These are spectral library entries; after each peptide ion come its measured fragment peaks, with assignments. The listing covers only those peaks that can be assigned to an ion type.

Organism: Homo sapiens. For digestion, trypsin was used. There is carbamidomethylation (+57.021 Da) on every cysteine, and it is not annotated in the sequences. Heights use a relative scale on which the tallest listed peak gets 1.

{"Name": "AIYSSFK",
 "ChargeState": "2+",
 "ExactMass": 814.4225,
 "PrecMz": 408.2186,
 "productMz": [120.081, 129.102, 130.086, 136.076, 147.113, 157.133, 185.128, 294.181, 381.213, 468.246, 631.309],
 "int": [0.33, 0.45, 0.15, 0.30, 0.38, 1.00, 0.18, 0.20, 0.18, 0.21, 0.84],
 "assignment": ["imm(F)", "y1-H2O", "y1-NH3", "imm(Y)", "y1", "a2", "b2", "y2", "y3", "y4", "y5"]}
Certainty: 0.99